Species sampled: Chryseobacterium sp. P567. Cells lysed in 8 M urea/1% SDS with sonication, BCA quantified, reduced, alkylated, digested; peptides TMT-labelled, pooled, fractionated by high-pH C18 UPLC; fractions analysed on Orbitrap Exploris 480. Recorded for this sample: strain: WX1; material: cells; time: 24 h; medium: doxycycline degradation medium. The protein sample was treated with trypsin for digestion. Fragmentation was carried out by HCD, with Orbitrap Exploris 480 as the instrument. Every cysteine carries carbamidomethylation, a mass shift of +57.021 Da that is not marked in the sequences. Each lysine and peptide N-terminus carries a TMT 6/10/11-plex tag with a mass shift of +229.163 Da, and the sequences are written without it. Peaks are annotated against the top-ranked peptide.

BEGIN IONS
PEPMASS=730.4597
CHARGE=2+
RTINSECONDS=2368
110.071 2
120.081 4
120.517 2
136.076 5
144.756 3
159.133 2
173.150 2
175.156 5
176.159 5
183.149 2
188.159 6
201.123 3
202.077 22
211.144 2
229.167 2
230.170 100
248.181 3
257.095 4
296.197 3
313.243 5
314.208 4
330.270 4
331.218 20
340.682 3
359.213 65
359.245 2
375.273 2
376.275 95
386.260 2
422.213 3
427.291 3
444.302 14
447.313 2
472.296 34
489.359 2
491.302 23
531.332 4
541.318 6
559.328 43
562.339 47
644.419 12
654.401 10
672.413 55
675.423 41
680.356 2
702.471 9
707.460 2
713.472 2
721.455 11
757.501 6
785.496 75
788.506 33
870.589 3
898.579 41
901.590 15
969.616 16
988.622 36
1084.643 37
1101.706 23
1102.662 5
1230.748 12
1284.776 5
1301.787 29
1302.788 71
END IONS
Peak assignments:
376.275 y1 +K
447.313 y2 +A
562.339 y3 +D
675.423 y4 +L
788.506 y5 +L
901.590 y6 +I
988.622 y7 +S
1101.706 y8 +L
359.213 b1 +E
472.296 b2 +L
559.328 b3 +S
672.413 b4 +I
785.496 b5 +L
898.579 b6 +L
1084.643 b8 +DA
359.245 y1-NH3
541.318 b3-H2O
654.401 b4-H2O
331.218 a1
444.302 a2
531.332 a3
644.419 a4
757.501 a5
870.589 a6
721.455 p-H2O²⁺
201.123 internal LS
296.197 internal LSI-H2O
314.208 internal LSI
427.291 internal LSIL
230.170 whole tag
Likeliest peptide: ELSILLDAK 75%; anything else 25%
Precursor neutral mass: 1458.905 Da